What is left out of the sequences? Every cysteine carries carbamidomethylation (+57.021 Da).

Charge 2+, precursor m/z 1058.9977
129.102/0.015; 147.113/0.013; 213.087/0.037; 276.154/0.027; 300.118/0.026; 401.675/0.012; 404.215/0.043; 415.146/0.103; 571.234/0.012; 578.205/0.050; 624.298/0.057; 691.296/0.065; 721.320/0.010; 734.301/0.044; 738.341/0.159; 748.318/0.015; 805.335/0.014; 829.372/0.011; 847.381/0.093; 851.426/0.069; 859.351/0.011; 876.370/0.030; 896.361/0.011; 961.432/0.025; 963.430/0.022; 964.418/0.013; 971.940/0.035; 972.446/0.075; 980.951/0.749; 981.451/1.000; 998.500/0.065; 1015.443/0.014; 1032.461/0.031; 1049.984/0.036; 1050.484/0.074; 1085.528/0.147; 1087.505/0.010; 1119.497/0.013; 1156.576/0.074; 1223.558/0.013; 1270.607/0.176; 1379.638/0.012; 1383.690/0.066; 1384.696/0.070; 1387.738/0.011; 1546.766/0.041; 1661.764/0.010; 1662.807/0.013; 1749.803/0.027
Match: GVPDSDYINASFINGYQEK (confidence 99%)
Chemical formula: C94H137N23O33
Monoisotopic mass: 2115.9749 Da
Bonds covered: 14 of 18
Species: Homo sapiens
Fragment assignments:
a2	129.102
y1	147.113
internal PD	213.087
y2	276.154
internal PDS	300.118
y3	404.215
internal PDSD	415.146
b6	571.234
internal PDSDY	578.205
y5	624.298
internal PDSDYI	691.296
y6-NH3	721.320
b7	734.301
y6	738.341
b8-H2O	829.372
b8	847.381
y7	851.426
b9	961.432
y17-H2O²⁺	971.940
y17-NH3²⁺	972.446
y17²⁺	980.951
y8-NH3	981.451
y8	998.500
b10-NH3	1015.443
b10	1032.461
prec-H2O²⁺	1049.984
prec-NH3²⁺	1050.484
y9	1085.528
b11	1119.497
y10	1156.576
y11	1270.607
b13	1379.638
y12	1383.690
y12 isotope	1384.696
y13	1546.766
y14	1661.764

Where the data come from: The biological source of the sample is Homo sapiens. The method of fragmentation was HCD.